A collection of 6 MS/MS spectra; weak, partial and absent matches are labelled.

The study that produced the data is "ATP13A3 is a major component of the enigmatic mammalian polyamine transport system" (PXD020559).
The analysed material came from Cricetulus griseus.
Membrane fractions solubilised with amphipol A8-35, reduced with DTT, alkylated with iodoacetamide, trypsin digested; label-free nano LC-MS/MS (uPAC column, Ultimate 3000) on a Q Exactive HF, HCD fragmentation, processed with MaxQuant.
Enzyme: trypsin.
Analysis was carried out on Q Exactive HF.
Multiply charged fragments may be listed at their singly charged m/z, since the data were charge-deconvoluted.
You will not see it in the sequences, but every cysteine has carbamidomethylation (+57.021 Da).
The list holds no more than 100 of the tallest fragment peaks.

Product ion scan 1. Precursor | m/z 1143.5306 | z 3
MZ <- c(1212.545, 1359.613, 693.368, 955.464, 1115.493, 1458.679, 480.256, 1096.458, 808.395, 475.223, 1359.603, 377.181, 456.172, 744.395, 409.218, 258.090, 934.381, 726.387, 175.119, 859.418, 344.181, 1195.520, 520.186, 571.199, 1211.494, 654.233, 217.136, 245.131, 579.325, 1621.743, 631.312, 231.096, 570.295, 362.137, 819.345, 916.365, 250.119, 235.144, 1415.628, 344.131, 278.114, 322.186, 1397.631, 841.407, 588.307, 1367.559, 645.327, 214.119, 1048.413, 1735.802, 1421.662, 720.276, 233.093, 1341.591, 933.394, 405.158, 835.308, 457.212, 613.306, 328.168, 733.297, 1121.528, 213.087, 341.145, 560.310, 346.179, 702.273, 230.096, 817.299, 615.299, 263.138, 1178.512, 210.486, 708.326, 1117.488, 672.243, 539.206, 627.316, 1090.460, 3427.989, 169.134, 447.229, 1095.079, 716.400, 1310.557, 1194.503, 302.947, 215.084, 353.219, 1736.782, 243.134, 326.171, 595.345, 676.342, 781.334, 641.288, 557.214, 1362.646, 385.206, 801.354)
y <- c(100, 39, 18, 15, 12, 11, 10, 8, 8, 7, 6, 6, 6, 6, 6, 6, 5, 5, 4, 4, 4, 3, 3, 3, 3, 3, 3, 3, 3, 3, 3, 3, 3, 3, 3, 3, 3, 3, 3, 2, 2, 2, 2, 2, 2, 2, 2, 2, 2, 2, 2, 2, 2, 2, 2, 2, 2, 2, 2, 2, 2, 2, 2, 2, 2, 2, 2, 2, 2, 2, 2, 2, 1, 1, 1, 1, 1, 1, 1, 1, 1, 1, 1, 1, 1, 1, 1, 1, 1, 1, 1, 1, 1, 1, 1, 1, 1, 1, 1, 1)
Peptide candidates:
- IMTELGVDP[Oxidation]DQDTYVNYVFPCFDNVASFR, 99%
Mods: oxidation on P9
Elemental formula: C153H222N36O50S2
Precursor error: +9.4 ppm
Protein match: Leucine-rich PPR motif-containing protein, mitochondrial (Lrpprc, G3GV47)
Location: 463-491
Order not shown by the fragments: I1-M2, P9-V15
Peaks accounted for: y1 at 175.119, y2 at 322.186, y3 at 409.218, y4 at 480.256, y5 at 579.325, y6 at 693.368, y7 at 808.395, y8 at 955.464, y9 at 1115.493, y10 at 1212.545, y11 at 1359.613, y12 at 1458.679, y13 at 1621.743, y14 at 1735.802, b2 at 245.131, b3 at 346.179, b4 at 475.223, b5 at 588.307, b6 at 645.327, b7 at 744.395, b8 at 859.418, y6-17 at 676.342, y10-17 at 1195.520, y11-18 at 1341.591, b3-18 at 328.168, b4-18 at 457.212, b5-18 at 570.295, b6-18 at 627.316, b7-18 at 726.387, b8-18 at 841.407, a2 at 217.136, a4 at 447.229, a5 at 560.310, a7 at 716.400, internal TE-18 at 213.087, internal VN at 214.119, internal MT-18 at 215.084, internal PC-28 at 230.096, internal TE at 231.096, internal MT at 233.093, internal YV-28 at 235.144, internal EL at 243.134, internal NY-28 at 250.119, internal PC at 258.090, internal YV at 263.138, internal NY at 278.114, internal TEL-18 at 326.171, internal TEL at 344.181, internal MTE at 362.137, internal YVN at 377.181, internal LGVD at 385.206, internal FPC at 405.158, internal PCFD at 520.186, internal PCFDNV at 733.297

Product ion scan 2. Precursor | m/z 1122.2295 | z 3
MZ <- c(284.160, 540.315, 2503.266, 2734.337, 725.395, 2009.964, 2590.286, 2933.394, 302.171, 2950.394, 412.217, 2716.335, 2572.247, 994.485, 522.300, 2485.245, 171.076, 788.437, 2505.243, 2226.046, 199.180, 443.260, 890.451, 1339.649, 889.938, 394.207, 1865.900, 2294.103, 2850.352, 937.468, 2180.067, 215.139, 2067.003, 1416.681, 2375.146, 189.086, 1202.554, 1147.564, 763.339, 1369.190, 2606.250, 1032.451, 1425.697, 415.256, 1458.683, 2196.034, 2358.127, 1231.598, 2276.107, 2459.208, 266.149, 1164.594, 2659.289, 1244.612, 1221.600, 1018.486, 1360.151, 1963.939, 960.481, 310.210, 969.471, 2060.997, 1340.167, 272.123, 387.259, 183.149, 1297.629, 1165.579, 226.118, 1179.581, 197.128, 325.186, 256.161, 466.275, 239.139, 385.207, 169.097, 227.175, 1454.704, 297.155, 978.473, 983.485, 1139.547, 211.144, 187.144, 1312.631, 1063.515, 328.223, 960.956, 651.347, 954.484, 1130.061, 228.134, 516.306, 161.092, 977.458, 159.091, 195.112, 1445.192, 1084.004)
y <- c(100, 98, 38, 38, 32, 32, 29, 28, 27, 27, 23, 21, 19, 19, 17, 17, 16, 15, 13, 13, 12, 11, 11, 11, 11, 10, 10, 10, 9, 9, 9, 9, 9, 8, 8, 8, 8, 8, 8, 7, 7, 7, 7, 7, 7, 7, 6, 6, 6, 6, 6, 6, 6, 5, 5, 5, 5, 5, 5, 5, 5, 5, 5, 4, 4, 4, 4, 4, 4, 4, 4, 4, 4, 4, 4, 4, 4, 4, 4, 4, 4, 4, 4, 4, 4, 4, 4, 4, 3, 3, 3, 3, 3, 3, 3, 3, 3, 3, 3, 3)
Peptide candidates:
- STLITDGSSPINLFNTAFGLLGLGPDGQPPAQK with a calcium ion in place of two protons (+37.947 Da); the site is not settled, 40%
Peaks accounted for: y4 at 443.260, y5 at 540.315, y7 at 725.395, y10 at 1032.451, y12 at 1202.554, y24 at 2503.266, y25 at 2590.286, y27 at 2734.337, y29 at 2950.394, b2 at 189.086, b3 at 302.171, b4 at 415.256, b5 at 516.306, y6-17 at 651.347, y13-18 at 1297.629, y22-17 at 2276.107, y24-18 at 2485.245, y25-18 at 2572.247, y26-18 at 2659.289, y27-18 at 2716.335, y28-17^2 at 1416.681, y29-17 at 2933.394, b2-18 at 171.076, b3-18 at 284.160, a2 at 161.092, a4 at 387.259, internal PA at 169.097, internal PI-28 at 183.149, internal TL-28 at 187.144, internal PP at 195.112, internal TL-18 at 197.128, internal LI-28 at 199.180, internal PI at 211.144, internal TL at 215.139, internal QP at 226.118, internal LI at 227.175, internal IN at 228.134, internal PPA at 266.149, internal SSP at 272.123, internal PAQ at 297.155, internal TLI-18 at 310.210, internal PIN at 325.186, internal TLI at 328.223, internal SSPI at 385.207, internal QPPA at 394.207, internal SPIN at 412.217

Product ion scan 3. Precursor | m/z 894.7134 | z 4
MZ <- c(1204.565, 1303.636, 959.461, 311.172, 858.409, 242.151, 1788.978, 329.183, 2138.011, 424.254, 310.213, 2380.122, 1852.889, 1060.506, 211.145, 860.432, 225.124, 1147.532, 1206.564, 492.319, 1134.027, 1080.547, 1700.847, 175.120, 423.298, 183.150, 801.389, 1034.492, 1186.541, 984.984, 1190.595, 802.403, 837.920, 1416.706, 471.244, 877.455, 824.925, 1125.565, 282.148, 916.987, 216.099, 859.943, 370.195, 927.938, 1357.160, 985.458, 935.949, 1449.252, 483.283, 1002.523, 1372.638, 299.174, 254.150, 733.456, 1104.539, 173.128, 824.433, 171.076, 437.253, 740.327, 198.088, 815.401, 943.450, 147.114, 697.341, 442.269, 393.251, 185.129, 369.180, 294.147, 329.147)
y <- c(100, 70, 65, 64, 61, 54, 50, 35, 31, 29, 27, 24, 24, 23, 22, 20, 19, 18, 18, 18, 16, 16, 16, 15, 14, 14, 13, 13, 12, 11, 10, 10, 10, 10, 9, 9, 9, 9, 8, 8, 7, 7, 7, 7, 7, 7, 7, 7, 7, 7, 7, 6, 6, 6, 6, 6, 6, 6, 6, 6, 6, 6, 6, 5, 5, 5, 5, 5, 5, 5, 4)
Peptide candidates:
- IQSIPLVIGQFLEAVDQNTAIVGSTTGSNYYVR + a sodium ion in place of a proton (+21.982 Da) (site open), 90%
Peaks accounted for: y1 at 175.120, y3 at 437.253, y6 at 801.389, y7 at 858.409, y8 at 959.461, y9 at 1060.506, y10 at 1147.532, y11 at 1204.565, y12 at 1303.636, y13 at 1416.706, y20 at 2138.011, y21^2 at 1134.027, y22 at 2380.122, y22^2 at 1190.595, b2 at 242.151, b3 at 329.183, b4 at 442.269, y5-17 at 697.341, y11-18 at 1186.541, b2-17 at 225.124, b3-18 at 311.172, b4-18 at 424.254, b7-18 at 733.456, internal IP-28 at 183.150, internal AI at 185.129, internal QS-18 at 198.088, internal IP at 211.145, internal QS at 216.099, internal IGQ at 299.174, internal PLV at 310.213, internal IPLV at 423.298

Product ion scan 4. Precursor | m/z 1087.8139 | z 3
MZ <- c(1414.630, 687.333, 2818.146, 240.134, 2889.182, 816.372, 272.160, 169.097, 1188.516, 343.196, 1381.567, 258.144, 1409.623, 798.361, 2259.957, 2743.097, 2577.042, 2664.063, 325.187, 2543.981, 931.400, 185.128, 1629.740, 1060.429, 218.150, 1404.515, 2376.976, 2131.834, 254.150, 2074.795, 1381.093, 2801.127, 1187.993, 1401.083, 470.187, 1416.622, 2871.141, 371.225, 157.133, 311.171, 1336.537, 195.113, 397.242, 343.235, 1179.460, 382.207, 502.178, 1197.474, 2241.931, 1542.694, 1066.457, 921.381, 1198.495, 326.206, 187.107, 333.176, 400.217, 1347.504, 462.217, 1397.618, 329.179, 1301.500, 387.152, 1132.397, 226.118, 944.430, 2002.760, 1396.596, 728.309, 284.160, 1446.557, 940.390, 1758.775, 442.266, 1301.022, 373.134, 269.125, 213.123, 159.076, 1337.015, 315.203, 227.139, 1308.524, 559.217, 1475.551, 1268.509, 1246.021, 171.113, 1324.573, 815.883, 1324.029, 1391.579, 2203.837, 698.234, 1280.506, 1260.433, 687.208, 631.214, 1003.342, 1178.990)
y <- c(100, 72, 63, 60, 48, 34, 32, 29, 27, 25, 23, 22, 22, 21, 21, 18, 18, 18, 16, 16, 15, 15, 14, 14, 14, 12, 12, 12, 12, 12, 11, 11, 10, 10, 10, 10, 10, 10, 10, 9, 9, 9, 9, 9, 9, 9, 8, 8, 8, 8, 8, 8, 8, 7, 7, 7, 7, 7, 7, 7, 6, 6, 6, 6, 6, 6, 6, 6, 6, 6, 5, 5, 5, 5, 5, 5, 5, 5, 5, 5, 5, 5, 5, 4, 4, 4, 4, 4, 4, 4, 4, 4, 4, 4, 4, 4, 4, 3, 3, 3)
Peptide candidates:
- VSALAGPSSDDENEEESKPEKEDEPQEDAK isolated at M+2, 60%
- VSALAGPSSDDEN[Deamidated]EEESKPEKEDEPQEDAK isolated at M+1, 35%
A deamidated peptide is hard to tell from a heavier isotope of the unmodified one.
Peaks accounted for (top candidate): y2 at 218.150, y3 at 333.176, y4 at 462.217, y6 at 687.333, y7 at 816.372, y8 at 931.400, y9 at 1060.429, y10 at 1188.516, y12 at 1414.630, y13 at 1542.694, y14 at 1629.740, y15 at 1758.775, y16^2 at 944.430, y19 at 2259.957, y20^2 at 1187.993, y22 at 2577.042, y23 at 2664.063, y24^2 at 1381.093, y25 at 2818.146, y26 at 2889.182, b2 at 187.107, b3 at 258.144, b4 at 371.225, b5 at 442.266, y7-18 at 798.361, y12-18 at 1396.596, y12-17 at 1397.618, y19-18 at 2241.931, y20-18^2 at 1178.990, y22-17^2 at 1280.506, y23-17^2 at 1324.029, y24-18 at 2743.097, y25-17 at 2801.127, y25-17^2 at 1401.083, y26-18 at 2871.141, b2-18 at 169.097, b3-18 at 240.134, internal AL-28 at 157.133, internal SA at 159.076, internal AL at 185.128, internal PQ at 226.118, internal SAL-18 at 254.150, internal SAL at 272.160, internal SALA at 343.196, internal ENE at 373.134, internal PSSD at 387.152, internal DEPQ at 470.187, internal ENEE at 502.178, internal PSSDDE at 631.214, internal PEKEDE at 728.309

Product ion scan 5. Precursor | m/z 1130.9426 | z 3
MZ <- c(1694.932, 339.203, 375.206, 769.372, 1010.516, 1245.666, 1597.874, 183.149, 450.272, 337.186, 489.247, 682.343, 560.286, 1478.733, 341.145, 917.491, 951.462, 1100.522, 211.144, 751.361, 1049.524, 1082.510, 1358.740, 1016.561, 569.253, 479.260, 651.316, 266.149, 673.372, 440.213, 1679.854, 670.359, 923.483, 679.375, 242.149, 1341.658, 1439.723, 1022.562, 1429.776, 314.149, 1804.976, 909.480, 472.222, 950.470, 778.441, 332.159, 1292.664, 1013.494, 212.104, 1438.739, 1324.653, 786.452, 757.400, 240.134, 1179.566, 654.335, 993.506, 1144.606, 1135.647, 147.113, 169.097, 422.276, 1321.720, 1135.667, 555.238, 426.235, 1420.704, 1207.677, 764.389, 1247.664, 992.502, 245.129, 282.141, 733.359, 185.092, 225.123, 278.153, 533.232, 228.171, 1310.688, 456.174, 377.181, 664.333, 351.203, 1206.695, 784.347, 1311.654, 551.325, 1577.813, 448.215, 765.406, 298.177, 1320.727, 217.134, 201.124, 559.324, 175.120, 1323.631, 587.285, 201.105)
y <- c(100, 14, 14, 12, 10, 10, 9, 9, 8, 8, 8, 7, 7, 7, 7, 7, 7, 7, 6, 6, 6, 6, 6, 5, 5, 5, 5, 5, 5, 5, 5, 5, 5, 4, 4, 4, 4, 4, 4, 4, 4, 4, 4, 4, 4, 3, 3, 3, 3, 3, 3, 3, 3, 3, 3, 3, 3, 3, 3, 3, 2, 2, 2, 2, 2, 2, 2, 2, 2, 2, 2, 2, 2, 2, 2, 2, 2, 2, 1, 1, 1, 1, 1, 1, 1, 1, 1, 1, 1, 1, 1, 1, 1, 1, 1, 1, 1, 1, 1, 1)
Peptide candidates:
- LQPPSGTELSPFSP[Oxidation]IQPPAAITQVMLLANPMK isolated at M+1, 85%
- LQPPSGTELSP[Oxidation]FSPIQPPAAITQVMLLANPMK isolated at M+1, 10%
The site of the modification is ambiguous.
Mods: oxidation on P14
Elemental formula: C153H249N37O45S2
Order not shown by the fragments: L1-Q2, P4-L9, P11-S13, P14-Q16, P18-A19
Peaks accounted for (top candidate): y1 at 147.113, y2 at 278.153, y3 at 375.206, y4 at 489.247, y4^2 at 245.129, y5 at 560.286, y6 at 673.372, y6^2 at 337.186, y7 at 786.452, y8 at 917.491, y9 at 1016.561, y10 at 1144.606, y11 at 1245.666, y12 at 1358.740, y13 at 1429.776, y15 at 1597.874, y16 at 1694.932, b2 at 242.149, b3 at 339.203, b9 at 923.483, b10 at 1010.516, b13 at 1341.658, y4-17 at 472.222, y17-18 at 1804.976, b2-17 at 225.123, b7-17 at 664.333, b10-18 at 992.502, b13-17 at 1324.653, internal PA at 169.097, internal PS at 185.092, internal LS at 201.124, internal NP at 212.104, internal PAA at 240.134, internal PPA at 266.149, internal LSP at 298.177, internal SPF-18 at 314.149, internal SPF at 332.159, internal PPSGT at 440.213, internal PPAAI at 450.272, internal PPSGTE at 569.253, b10-18 13C at 993.506

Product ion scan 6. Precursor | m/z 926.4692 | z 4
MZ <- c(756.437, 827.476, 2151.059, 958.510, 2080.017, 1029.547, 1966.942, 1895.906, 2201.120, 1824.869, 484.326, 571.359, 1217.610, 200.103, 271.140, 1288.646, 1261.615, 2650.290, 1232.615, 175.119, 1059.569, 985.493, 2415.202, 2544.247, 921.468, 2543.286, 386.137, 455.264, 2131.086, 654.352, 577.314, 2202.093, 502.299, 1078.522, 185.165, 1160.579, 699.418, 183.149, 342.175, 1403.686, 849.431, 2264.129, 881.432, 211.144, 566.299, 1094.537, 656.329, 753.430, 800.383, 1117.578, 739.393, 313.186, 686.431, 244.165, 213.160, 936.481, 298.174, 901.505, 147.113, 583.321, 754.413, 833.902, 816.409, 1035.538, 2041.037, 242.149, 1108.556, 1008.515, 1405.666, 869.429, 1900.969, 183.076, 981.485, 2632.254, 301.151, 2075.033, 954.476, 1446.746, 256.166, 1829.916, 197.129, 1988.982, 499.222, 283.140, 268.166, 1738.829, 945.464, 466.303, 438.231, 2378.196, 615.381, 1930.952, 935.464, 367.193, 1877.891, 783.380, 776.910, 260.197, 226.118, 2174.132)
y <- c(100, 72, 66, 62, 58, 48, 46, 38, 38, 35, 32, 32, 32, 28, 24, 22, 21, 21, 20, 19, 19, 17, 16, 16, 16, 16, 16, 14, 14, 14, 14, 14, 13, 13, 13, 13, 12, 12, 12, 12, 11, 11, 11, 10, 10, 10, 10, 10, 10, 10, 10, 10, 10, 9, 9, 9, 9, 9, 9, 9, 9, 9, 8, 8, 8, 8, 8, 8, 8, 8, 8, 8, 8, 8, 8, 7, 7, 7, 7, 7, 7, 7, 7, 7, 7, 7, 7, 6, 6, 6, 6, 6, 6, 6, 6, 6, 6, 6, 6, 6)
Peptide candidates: no confident match